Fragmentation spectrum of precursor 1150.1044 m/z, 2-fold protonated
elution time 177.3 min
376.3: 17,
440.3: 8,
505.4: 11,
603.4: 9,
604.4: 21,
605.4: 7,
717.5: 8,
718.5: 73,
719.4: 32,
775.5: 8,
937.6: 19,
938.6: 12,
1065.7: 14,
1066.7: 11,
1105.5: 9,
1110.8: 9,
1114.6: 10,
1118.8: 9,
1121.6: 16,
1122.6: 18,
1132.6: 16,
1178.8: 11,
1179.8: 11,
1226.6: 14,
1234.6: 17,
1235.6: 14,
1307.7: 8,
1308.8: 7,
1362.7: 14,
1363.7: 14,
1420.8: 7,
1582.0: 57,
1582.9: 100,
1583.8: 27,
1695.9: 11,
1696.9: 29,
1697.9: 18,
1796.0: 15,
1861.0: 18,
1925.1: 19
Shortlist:
- (tmt)-PIYDGGC(cam)EIQGYIVEK(tmt)	0.99
Modified residues: a TMT 6/10/11-plex tag on the N-terminus, carbamidomethylation on C7 and a TMT 6/10/11-plex tag on K16 | Calculated mass: 2298.1972 Da | Precursor mass error: -1.3 ppm | Backbone bonds with an ion: 12 of 15 | Residues the ladder does not order: P1-I2, G6-C7, G11-Y12
Peaks accounted for: y1 376.3; b2 440.3; y2 505.4; b3 603.4; y3 604.4; y3 M+1 605.4; y4 717.5; b4 718.5; b4 M+1 719.4; b5 775.5; y6 937.6; y6 M+1 938.6; y7 1065.7; y7 M+1 1066.7; b8 1121.6; y8 1178.8; b9 1234.6; b9 M+1 1235.6; y9 1307.7; y9 M+1 1308.8; b10 1362.7; b10 M+1 1363.7; y12 1582.0; b12 1582.9; b12 M+1 1583.8; b13 1695.9; y13 1696.9; y13 M+1 1697.9

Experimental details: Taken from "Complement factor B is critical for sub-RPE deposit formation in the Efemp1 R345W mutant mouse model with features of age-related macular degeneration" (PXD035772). The analysed material came from Mus musculus. For digestion, trypsin was used. These are CID spectra acquired on Orbitrap Fusion Lumos. Fragments were measured at unit resolution, so match them within 0.5 m/z.